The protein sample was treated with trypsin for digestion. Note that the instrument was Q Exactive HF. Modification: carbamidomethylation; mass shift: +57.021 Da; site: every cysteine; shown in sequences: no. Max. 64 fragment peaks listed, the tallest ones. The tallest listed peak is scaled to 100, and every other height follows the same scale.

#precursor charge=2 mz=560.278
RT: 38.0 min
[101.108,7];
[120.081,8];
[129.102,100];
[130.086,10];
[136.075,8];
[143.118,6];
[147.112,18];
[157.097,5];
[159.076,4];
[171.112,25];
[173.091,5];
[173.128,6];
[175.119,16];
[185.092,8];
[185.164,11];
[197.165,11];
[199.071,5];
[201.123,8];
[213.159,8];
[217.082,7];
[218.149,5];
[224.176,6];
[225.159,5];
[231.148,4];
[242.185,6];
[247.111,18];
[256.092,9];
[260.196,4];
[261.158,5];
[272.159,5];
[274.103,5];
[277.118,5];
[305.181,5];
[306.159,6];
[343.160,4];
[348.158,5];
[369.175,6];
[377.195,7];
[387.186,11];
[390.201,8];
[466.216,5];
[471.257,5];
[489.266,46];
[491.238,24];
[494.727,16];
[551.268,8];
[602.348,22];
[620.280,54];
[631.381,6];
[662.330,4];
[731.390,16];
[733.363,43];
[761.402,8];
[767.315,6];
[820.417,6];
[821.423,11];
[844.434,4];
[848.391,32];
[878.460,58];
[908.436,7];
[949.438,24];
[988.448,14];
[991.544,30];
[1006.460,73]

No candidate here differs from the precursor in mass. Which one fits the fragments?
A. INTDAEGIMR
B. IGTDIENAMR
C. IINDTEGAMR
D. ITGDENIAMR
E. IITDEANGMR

Select B (IGTDIENAMR).

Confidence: near certain
Explained peaks: a2 at 143.118 | int. GT at 159.076 | b2 at 171.112 | y1 at 175.119 | int. TD-H2O at 199.071 | int. TD at 217.082 | int. GTD-H2O at 256.092 | b3 at 272.159 | int. GTD at 274.103 | y2 at 306.159 | b4-H2O at 369.175 | y3 at 377.195 | b4 at 387.186 | y8-H2O(2+) at 466.216 | y4 at 491.238 | y9-H2O(2+) at 494.727 | precursor-H2O(2+) at 551.268 | y5 at 620.280 | y6 at 733.363 | y7 at 848.391 | y8 at 949.438 | y9-H2O at 988.448 | y9 at 1006.460
Another precursor seems to contribute: KLFELPSSAK (2+, m/z 560.32): y1 at 147.112 | y2 at 218.149 | b2 at 242.185 | y3 at 305.181 | y5 at 489.266 | y6 at 602.348 | b5 at 631.381 | y7 at 731.390 | y8 at 878.460 | y9 at 991.544